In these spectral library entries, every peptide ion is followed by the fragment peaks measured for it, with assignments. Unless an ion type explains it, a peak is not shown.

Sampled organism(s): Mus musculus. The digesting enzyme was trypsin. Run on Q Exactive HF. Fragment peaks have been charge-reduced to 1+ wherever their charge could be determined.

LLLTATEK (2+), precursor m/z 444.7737
m_z:147.11; relInt:6; annotation:y1
m_z:173.09; relInt:3; annotation:internal TA
m_z:187.14; relInt:2; annotation:internal LT-CO
m_z:197.13; relInt:1; annotation:internal LT-H2O
m_z:199.18; relInt:66; annotation:a2
m_z:215.14; relInt:3; annotation:internal LT
m_z:227.18; relInt:27; annotation:b2
m_z:258.15; relInt:6; annotation:y2-H2O
m_z:276.16; relInt:7; annotation:y2
m_z:377.20; relInt:12; annotation:y3
m_z:387.23; relInt:1; annotation:internal LTAT
m_z:430.23; relInt:3; annotation:y4-H2O
m_z:448.24; relInt:11; annotation:y4
m_z:531.28; relInt:1; annotation:y5-H2O
m_z:549.29; relInt:34; annotation:y5
m_z:644.36; relInt:12; annotation:y6-H2O
m_z:662.37; relInt:100; annotation:y6
m_z:775.46; relInt:23; annotation:y7
Estimated probability: 99%

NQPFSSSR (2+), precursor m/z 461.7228
m_z:175.12; relInt:6; annotation:y1
m_z:226.08; relInt:13; annotation:b2-NH3
m_z:243.11; relInt:10; annotation:b2
m_z:245.13; relInt:1; annotation:y2-NH3
m_z:262.15; relInt:1; annotation:y2
m_z:332.16; relInt:1; annotation:y3-NH3
m_z:395.70; relInt:5; annotation:y7-H2O++
m_z:436.22; relInt:12; annotation:y4
m_z:583.28; relInt:9; annotation:y5
m_z:662.33; relInt:3; annotation:y6-H2O
m_z:663.31; relInt:6; annotation:y6-NH3
m_z:680.34; relInt:100; annotation:y6
Estimated probability: 99%